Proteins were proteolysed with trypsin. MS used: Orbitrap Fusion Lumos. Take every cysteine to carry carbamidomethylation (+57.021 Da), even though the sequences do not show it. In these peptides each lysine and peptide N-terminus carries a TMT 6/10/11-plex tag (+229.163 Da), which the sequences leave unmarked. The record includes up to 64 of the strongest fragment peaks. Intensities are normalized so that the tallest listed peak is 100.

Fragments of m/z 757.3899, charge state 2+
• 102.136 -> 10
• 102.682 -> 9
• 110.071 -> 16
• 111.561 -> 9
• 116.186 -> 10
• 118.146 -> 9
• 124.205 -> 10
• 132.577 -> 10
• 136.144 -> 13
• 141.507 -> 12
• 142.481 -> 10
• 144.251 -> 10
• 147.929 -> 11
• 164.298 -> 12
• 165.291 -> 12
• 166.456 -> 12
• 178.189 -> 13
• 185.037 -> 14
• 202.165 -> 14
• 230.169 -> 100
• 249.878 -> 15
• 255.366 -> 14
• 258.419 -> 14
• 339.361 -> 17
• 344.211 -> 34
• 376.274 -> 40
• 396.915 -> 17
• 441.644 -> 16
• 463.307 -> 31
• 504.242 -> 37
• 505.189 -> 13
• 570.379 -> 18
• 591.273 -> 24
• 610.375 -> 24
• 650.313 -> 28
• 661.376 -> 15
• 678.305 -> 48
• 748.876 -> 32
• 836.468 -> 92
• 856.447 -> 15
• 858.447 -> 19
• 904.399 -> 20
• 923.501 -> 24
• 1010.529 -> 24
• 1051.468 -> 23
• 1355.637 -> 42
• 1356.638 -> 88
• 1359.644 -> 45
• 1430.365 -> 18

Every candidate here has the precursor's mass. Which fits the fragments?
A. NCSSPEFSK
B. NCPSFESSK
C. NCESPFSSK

A. Match counts for b and y ions: 12 for A, 6 for B and 6 for C.

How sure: very high
What each peak is:
cleaved tag	230.169
b1	344.211
y1	376.274
y2	463.307
b2	504.242
b3	591.273
y3	610.375
a4	650.313
b4	678.305
precursor-NH3++	748.876
y5	836.468
b6	904.399
y6	923.501
y7	1010.529
b7	1051.468